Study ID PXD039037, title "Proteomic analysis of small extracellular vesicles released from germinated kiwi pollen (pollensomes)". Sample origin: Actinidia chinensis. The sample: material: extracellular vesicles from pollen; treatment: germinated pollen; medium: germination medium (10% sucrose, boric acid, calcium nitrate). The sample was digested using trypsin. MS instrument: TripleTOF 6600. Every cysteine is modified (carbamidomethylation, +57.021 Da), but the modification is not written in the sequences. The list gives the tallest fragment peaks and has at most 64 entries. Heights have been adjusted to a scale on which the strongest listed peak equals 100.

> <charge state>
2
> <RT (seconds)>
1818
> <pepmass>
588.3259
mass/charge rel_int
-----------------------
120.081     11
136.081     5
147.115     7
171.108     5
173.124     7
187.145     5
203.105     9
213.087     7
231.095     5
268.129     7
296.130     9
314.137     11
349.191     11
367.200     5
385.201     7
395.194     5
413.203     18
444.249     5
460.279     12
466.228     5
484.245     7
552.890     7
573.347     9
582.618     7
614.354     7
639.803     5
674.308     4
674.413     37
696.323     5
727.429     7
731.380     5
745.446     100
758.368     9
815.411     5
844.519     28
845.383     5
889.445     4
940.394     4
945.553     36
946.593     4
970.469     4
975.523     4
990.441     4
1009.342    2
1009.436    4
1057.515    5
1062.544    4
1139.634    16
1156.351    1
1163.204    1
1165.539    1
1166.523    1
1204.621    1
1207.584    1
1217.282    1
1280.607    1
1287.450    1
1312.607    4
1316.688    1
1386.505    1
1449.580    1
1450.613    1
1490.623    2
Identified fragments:
mz,ion
147.115,y1 +K
460.279,y4 +EAL
674.413,y6 +TL
745.446,y7 +A
844.519,y8 +V
945.553,y9 +T
231.095,b2 +ET
727.429,y7-H2O
213.087,b2-H2O
314.137,b3-H2O
413.203,b4-H2O
484.245,b5-H2O
203.105,a2
Peptide call: ETTVATLEALK
ID confidence: 45%
Could also be: ETTVATIEALK (confidence 45%)
Neutral mass: 1174.637 Da